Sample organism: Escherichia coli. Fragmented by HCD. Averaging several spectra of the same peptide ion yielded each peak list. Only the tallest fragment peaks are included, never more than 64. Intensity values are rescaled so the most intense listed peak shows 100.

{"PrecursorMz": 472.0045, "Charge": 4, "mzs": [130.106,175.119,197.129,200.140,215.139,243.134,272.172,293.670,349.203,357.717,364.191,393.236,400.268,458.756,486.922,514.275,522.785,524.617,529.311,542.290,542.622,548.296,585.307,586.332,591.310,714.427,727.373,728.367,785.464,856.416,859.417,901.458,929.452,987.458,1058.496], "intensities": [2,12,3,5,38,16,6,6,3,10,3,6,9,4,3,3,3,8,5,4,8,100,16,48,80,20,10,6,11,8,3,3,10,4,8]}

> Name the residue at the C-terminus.
R (arginine).

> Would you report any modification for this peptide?
Nope.

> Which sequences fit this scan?
LEALREEQMAKGEKPR
P(correct): 99%

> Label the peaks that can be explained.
{"y1": 175.119, "int. AK": 200.140, "a2": 215.139, "b2": 243.134, "y2": 272.172, "y5++": 293.670, "y6-NH3++": 349.203, "y6++": 357.717, "y7++": 393.236, "y3": 400.268, "y8++": 458.756, "y12+++": 486.922, "y9-NH3++": 514.275, "y9++": 522.785, "y13+++": 524.617, "y4": 529.311, "y14+++": 548.296, "y5": 586.332, "y15+++": 591.310, "y6": 714.427, "y7": 785.464}

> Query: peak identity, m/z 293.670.
Ion: y5++. m/z: 293.670. Corresponds to the last 5 residues (GEKPR), charge 2+.

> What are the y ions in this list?
y1, y2, y3, y4, y5, y6, y7, y8, y9, y12, y13, y14 and y15.

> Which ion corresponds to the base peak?
Peak m/z 548.296 -> y14+++: the last 14 residues (ALREEQMAKGEKPR), charge 3+.